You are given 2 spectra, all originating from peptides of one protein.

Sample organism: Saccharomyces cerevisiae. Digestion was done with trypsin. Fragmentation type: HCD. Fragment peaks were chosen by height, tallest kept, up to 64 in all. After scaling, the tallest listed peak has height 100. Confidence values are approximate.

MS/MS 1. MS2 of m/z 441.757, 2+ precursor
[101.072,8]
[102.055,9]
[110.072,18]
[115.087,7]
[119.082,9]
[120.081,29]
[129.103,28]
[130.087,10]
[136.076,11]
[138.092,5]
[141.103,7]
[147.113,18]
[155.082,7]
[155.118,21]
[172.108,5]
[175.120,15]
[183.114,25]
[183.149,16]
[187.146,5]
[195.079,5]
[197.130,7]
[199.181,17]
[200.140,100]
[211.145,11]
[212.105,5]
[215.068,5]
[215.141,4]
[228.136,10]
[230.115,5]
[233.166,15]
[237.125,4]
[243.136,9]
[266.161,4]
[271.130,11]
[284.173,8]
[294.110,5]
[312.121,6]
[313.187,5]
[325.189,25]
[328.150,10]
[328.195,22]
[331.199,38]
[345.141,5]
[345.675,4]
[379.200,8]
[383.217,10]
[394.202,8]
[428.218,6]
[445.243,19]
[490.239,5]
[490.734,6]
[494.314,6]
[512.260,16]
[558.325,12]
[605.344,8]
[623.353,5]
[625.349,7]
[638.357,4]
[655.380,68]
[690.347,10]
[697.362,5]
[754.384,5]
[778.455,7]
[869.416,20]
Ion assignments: y1 +K at 147.113; y3 +PS at 331.199; y4 +N at 445.243; y5 +L at 558.325; y6 +P at 655.380; y6 2+ at 328.195; b2 +NL at 228.136; b3 +P at 325.189; y1-H2O at 129.103; y1-NH3 at 130.087; y3-H2O at 313.187; y4-NH3 at 428.218; y6-NH3 at 638.357; a2 at 200.140; int. LP-CO at 183.149; int. LP at 211.145; int. NP at 212.105
Candidate peptides:
1. NLPLNPSK (prob. 99%)

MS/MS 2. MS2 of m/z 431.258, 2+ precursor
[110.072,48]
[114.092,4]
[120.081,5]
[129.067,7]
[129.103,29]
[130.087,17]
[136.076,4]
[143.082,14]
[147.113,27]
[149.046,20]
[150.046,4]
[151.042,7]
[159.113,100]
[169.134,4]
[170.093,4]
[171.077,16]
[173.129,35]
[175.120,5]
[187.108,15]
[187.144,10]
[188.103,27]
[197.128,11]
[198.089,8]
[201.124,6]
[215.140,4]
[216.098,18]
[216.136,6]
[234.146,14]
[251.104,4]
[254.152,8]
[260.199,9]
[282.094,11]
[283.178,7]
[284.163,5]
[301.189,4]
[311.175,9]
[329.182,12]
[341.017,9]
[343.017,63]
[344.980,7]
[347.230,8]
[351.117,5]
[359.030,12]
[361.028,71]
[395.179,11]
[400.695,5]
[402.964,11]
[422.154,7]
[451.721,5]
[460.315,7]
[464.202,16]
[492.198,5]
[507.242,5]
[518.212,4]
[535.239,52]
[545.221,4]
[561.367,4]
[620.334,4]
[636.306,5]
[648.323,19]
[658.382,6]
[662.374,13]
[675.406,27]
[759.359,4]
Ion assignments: y1 +K at 147.113; y2 +S at 234.146; y3 +L at 347.230; y4 +L at 460.315; y5 +T at 561.367; y6 +N at 675.406; b2 +SV at 187.108; y1-H2O at 129.103; y1-NH3 at 130.087; y2-H2O at 216.136; y6-NH3 at 658.382; a2 at 159.113; int. NTL-H2O at 311.175; int. NTL at 329.182
Candidate peptides:
1. SVNTLLSK (prob. 99%)

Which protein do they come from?
MIOREX complex component 9 (MRX9, Q07349).

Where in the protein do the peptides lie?
NLPLNPSK (314-321), SVNTLLSK (380-387).

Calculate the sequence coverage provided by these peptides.
The peptides include 16 of the 420 residues of the protein (4%).